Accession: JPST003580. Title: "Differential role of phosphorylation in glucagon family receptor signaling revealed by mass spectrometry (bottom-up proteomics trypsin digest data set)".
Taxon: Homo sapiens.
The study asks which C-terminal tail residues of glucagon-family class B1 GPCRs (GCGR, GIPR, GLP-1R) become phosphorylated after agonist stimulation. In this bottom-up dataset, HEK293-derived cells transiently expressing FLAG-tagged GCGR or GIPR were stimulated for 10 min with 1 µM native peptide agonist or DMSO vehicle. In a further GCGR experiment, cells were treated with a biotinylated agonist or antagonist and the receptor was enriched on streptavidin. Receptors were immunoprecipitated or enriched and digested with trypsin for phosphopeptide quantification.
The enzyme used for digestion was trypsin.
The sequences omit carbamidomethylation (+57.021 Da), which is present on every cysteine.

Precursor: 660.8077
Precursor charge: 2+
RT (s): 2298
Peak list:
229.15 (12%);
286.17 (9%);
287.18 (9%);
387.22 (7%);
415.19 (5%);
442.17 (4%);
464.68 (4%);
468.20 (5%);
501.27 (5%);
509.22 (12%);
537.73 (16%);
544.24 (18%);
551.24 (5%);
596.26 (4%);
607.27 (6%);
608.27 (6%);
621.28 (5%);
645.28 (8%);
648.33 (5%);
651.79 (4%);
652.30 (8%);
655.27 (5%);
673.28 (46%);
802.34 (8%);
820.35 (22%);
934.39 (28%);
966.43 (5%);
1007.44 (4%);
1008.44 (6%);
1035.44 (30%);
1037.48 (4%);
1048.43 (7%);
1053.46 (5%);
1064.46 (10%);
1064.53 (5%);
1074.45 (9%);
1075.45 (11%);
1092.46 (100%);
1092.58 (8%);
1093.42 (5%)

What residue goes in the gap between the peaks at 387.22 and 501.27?
For a gap of 114.05, the match is asparagine (N), with residue mass 114.04.

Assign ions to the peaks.
- y2, 229.15
- y3, 286.17
- y4, 387.22
- b3, 415.19
- y5, 501.27
- b8-H2O^2, 509.22
- b9-H2O^2, 537.73
- b4, 544.24
- a5, 645.28
- y6, 648.33
- b5-H2O, 655.27
- b5, 673.28
- b6-H2O, 802.34
- b6, 820.35
- b7, 934.39
- a8, 1007.44
- b8, 1035.44
- a9, 1064.46
- b9-H2O, 1074.45
- b9-H2O 13C, 1075.45
- b9, 1092.46

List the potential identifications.
REEEEFNTGPL 99%

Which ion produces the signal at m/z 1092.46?
m/z 1092.46 is due to b9, that is, the first 9 residues (REEEEFNTG), charge 1+.

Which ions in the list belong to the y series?
y2, y3, y4, y5 and y6.

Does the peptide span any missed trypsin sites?
n = 1; after R1.